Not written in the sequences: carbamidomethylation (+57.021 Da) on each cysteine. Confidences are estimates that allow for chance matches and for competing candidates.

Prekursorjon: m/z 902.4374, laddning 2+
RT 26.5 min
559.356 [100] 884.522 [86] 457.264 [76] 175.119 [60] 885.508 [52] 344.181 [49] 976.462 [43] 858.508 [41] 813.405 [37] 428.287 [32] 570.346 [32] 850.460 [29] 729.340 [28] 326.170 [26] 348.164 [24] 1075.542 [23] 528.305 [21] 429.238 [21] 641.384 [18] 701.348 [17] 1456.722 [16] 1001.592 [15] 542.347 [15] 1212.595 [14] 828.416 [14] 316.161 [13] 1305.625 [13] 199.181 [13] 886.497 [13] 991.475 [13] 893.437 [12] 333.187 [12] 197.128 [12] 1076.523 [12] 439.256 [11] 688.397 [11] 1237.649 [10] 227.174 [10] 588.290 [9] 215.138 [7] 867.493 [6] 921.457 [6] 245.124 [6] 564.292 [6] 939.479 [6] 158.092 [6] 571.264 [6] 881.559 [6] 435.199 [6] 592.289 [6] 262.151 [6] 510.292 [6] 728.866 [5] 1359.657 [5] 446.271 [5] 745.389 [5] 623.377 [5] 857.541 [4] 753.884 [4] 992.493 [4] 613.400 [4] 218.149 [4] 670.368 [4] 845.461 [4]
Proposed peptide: (pyro)-QVHPFHVYPQPGMQR [almost certain]
PTMs: cyclisation to pyroglutamate on the N-terminus; Chemical formula: C83H118N24O20S; Error: -4.0 ppm; Protein match: BAG family molecular chaperone regulator 3 (BAG3, O95817); Protein positions: 107-121; Organism: Homo sapiens; Observed mass: 1802.860 Da; Order not shown by the fragments: Q1-H3, P9-Q10, P11-Q14
Peak annotations:
y1-NH3: 158.092
y1: 175.119
b3: 348.164
a5: 564.292
y5-NH3: 571.264
y5: 588.290
b5: 592.289
a6: 701.348
y12^2+: 728.866
b6: 729.340
y7: 813.405
b7: 828.416
precursor-H2O^2+: 893.437
y8: 976.462
b8: 991.475
y9: 1075.542
y10: 1212.595
y11: 1359.657
y12: 1456.722

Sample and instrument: The sample analysed here came from Homo sapiens. Sample details: run type: fraction series; strain: MHCC97H; material: cells; health: hepatocellular carcinoma; method: Q Exactive, data-dependent LC-MS/MS; fraction: fraction 12. Which fragmentation method? HCD.